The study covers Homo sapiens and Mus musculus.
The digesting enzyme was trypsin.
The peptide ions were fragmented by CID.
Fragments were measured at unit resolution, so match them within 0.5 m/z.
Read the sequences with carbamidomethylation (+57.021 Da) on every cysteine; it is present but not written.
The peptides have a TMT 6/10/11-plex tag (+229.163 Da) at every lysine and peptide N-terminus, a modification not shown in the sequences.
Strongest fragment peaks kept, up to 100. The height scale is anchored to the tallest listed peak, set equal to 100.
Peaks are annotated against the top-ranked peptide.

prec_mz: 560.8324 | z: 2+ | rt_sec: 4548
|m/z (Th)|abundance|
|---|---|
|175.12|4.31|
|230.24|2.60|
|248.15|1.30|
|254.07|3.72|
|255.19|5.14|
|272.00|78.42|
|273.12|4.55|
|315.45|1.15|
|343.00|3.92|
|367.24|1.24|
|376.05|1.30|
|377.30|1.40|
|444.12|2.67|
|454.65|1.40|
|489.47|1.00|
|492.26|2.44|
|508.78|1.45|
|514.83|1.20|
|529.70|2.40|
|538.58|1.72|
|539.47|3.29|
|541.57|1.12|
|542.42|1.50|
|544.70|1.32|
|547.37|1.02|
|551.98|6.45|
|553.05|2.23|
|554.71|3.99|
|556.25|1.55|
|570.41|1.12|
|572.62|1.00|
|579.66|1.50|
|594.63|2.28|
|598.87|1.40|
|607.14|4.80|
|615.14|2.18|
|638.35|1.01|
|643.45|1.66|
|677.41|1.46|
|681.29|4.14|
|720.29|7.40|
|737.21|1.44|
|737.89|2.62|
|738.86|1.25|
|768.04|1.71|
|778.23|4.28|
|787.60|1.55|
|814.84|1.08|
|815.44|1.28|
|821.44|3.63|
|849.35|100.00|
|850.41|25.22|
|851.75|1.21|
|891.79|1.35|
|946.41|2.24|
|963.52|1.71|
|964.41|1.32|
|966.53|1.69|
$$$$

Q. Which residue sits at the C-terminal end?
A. R, arginine.

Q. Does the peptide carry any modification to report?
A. No.

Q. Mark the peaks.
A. b5 = 849.35, y2 = 272.00, b5 iso1 = 850.41, b4 = 720.29, b3 = 607.14, y1 = 175.12, y6 = 778.23, b1 = 343.00, y2-H2O = 254.07, a5 = 821.44, b2 = 444.12, b6 = 946.41

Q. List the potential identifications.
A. LTYIEPR
ID confidence: very high, 98%

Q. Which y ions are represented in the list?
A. y1, y2 and y6.

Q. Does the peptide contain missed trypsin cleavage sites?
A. None.

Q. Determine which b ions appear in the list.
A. b1, b2, b3, b4, b5 and b6.

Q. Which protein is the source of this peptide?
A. Leucine-rich repeat transmembrane neuronal protein 1 (LRRTM1, Q86UE6, Homo sapiens), residues 292 to 298 (shared; other genes: 1).